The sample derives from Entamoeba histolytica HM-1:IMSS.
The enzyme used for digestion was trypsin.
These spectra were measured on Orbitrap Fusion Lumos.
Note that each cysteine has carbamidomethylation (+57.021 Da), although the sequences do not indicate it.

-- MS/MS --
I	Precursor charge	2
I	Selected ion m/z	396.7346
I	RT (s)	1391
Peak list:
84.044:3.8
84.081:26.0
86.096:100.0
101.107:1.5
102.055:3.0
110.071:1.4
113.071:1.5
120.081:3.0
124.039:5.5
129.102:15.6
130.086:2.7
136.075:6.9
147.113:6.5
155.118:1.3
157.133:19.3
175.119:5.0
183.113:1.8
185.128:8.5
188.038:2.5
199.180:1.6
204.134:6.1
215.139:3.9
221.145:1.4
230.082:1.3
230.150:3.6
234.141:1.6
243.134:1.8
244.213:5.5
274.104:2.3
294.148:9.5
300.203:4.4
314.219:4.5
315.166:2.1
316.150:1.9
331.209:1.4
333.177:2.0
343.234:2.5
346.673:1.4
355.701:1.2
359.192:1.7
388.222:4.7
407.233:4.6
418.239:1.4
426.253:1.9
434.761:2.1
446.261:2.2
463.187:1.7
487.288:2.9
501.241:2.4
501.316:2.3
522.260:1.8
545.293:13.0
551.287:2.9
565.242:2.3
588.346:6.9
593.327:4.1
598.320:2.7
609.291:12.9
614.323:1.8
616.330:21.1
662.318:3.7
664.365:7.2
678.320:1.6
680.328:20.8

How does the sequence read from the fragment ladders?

The precursor m/z of 396.7346 at charge 2+ translates to a neutral mass of 791.455 Da.

Reading from the C-terminal end, the y series starts at water plus a proton (19.018):
y1 147.113: +128.095 = K
y2 204.134: +57.021 = G
y3 333.177: +129.043 = E
y4 446.261: +113.084 = L/I
y5 593.327: +147.066 = F
y6 664.365: +71.038 = A
How far from the last y ion to MH+? 128.10 = K

Peptide match KAFIEGK; calc. mass 791.454 Da. Note that the steps do not separate L from I.

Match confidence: confident, 99%
Fragment ions:
86.096: imm. L/I
84.081: imm. K-NH3
129.102: y1-H2O+
664.365: y6+
147.113: y1+
204.134: y2+
388.222: parent-NH3++
593.327: y5+
84.044: imm. E-H2O
120.081: imm. F
102.055: imm. E
130.086: y1-NH3+
446.261: y4+
315.166: y3-H2O+
333.177: y3+
316.150: y3-NH3+
183.113: b2-NH3+
101.107: a1+
Likely also present: IASDIM[+15.9949]K/2 at m/z 397.21, with b2+ 185.128, y2+ 294.148, y3+ 407.233, y4+ 522.260, y5+ 609.291, y6+ 680.328